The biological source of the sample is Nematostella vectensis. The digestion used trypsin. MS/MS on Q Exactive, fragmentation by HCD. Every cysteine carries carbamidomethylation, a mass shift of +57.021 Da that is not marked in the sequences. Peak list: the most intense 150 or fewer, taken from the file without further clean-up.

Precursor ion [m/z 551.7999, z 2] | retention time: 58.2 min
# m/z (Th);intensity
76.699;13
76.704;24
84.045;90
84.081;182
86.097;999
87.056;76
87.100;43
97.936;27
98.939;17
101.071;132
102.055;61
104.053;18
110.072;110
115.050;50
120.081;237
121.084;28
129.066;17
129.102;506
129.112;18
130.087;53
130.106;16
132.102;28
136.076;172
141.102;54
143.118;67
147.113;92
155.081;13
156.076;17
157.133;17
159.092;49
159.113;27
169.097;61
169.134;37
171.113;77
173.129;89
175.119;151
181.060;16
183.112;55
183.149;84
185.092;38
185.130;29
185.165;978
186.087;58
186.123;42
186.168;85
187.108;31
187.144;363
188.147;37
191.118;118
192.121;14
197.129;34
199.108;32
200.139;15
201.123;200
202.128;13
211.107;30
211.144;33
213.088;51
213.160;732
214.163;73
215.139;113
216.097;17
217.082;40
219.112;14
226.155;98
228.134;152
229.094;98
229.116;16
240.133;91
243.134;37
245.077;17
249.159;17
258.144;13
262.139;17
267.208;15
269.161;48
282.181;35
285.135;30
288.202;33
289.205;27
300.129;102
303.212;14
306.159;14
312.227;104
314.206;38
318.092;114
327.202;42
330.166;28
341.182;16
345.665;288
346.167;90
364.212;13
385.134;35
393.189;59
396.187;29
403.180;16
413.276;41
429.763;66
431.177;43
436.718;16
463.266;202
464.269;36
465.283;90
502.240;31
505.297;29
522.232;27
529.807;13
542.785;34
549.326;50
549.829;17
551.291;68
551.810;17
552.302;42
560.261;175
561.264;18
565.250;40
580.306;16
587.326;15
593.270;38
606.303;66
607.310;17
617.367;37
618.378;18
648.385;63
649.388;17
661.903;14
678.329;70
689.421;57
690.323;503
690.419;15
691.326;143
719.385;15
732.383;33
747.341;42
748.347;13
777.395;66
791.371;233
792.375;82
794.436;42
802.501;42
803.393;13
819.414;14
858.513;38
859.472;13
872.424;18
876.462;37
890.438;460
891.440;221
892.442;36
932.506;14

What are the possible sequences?
- VIVTPAESMR (99%)

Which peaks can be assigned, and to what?
- 175.119: y1
- 306.159: y2
- 393.189: y3
- 522.232: y4
- 593.270: y5
- 690.323: y6
- 345.665: y6++
- 791.371: y7
- 396.187: y7++
- 890.438: y8
- 213.160: b2
- 312.227: b3
- 413.276: b4
- 872.424: y8-H2O
- 436.718: y8-H2O++
- 185.165: a2
- 141.102: int(PA-CO)
- 169.097: int(PA)
- 171.113: int(TP-CO)
- 173.129: int(VT-CO)
- 183.112: int(VT-H2O)
- 199.108: int(TP)
- 201.123: int(VT)
- 217.082: int(ES)
- 314.206: int(IVT)
- 84.045: imm(E-H2O)
- 86.097: imm(L/I)
- 102.055: imm(E)
- 104.053: imm(M)
- 129.112: imm(R)
- 87.100: imm(L/I) isotope
- 186.168: a2 isotope
- 202.128: int(VT) isotope
- 214.163: b2 isotope
- 346.167: y6++ isotope
- 691.326: y6 isotope
- 792.375: y7 isotope
- 891.440: y8 isotope
- 892.442: y8 2nd isotope

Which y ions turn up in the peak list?
y1, y2, y3, y4, y5, y6, y7 and y8.

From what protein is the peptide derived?
Calponin-homology (CH) domain-containing protein (NEMVEDRAFT_v1g240553, A7RTE6), residues 549 to 558.

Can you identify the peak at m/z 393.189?
mz=393.189; ion=y3; description=the last 3 residues (SMR), charge 1+